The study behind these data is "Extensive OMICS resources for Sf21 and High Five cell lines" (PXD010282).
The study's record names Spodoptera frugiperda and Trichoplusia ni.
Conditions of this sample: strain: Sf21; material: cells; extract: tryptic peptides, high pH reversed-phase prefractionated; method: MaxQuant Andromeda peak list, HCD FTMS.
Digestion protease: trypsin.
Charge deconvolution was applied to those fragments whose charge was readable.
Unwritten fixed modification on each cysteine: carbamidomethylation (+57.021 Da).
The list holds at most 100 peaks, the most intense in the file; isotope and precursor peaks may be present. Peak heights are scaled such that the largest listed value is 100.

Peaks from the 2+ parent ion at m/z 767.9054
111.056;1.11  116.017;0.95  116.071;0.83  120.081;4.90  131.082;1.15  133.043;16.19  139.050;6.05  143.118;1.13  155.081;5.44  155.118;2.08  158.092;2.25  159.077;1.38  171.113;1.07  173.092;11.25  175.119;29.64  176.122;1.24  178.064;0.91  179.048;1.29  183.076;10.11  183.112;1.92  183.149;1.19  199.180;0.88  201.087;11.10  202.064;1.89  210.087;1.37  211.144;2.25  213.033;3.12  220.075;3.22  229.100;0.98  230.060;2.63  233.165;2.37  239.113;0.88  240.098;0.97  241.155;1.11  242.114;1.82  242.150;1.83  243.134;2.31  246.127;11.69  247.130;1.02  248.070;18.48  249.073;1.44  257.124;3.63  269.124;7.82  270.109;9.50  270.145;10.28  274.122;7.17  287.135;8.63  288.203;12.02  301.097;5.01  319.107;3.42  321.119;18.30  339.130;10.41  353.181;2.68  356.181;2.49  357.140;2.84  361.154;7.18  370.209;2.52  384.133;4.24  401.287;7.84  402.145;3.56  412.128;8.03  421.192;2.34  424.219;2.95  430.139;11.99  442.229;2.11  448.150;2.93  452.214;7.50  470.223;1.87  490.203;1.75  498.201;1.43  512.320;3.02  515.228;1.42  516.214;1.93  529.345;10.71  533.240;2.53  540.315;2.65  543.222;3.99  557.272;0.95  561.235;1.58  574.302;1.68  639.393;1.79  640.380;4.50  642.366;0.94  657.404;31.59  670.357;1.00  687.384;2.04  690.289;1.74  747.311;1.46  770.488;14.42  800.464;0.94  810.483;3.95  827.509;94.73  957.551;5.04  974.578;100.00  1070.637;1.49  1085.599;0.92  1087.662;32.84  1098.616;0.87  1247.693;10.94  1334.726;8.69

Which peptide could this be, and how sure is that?
EASCLFGIQQLIR (confidence 0.99)

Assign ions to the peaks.
F immonium 120.081
int. AS-CO 131.082
C(cam) immonium 133.043
int. GI-CO 143.118
y(1)-NH3 158.092
int. AS 159.077
int. GI 171.113
a(2) 173.092
y(1) 175.119
y(1) iso1 176.122
b(2)-H2O 183.076
b(2) 201.087
int. SC-CO 220.075
int. SC-H2O 230.060
int. IQ 242.150
int. CL-CO 246.127
int. CL-CO iso1 247.130
int. SC 248.070
int. SC iso1 249.073
int. QQ 257.124
b(3)-H2O 270.109
int. CL 274.122
y(2) 288.203
int. ASC-H2O 301.097
int. ASC 319.107
int. SCL 361.154
int. IQQ 370.209
y(3) 401.287
int. CLF 421.192
b(4)-H2O 430.139
b(4) 448.150
y(4)-NH3 512.320
y(4) 529.345
a(5) 533.240
b(5)-H2O 543.222
b(5) 561.235
y(5)-NH3 640.380
y(5) 657.404
b(6)-H2O 690.289
b(7)-H2O 747.311
y(6) 770.488
y(7)-NH3 810.483
y(7) 827.509
y(8)-NH3 957.551
y(8) 974.578
y(9)-NH3 1070.637
y(9) 1087.662
y(10) 1247.693
y(11) 1334.726

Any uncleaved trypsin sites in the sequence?
No, none.